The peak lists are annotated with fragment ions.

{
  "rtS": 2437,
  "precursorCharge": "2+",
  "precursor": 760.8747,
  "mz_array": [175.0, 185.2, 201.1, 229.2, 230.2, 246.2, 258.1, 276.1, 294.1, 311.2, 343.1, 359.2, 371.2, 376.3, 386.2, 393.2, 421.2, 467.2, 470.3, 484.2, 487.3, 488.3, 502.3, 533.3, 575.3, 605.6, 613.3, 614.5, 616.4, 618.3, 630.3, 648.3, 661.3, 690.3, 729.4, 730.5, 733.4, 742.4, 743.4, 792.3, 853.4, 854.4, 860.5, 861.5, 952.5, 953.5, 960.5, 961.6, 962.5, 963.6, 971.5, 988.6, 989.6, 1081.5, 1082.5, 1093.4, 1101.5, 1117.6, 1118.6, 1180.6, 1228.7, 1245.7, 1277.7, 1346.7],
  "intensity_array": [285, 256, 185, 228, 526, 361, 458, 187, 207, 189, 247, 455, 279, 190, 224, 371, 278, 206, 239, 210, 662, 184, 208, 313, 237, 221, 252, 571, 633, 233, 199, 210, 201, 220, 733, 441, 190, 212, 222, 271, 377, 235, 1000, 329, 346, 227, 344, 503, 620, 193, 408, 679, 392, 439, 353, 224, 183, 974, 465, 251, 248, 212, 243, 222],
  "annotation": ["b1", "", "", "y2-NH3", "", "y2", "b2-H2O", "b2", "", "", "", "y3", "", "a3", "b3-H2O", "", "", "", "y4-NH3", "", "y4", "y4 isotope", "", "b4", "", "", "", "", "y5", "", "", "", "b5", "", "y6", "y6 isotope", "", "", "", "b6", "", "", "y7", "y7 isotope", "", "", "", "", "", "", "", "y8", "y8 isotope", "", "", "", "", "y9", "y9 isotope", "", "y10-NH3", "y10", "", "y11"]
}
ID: (+43.01)-MTQEQMLEQIVK (probable)
PTMs: carbamylation on the N-terminus
Error: -1.7 ppm
Matched intensity: 49%
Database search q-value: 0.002
Measured neutral mass: 1519.735 Da
Order not fixed by the main ion series: V11-K12

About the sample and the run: Sample details: organism: enrichment culture (Acetobacterium wieringae and Comamonas sp.); material: cells; medium: H2/bicarbonate minimal medium; treatment: no isoprene; time: 10 days. Digestion protease: trypsin. MS/MS on Orbitrap Fusion Lumos, fragmentation by HCD. Low-resolution MS/MS; allow 0.5 m/z on fragment masses.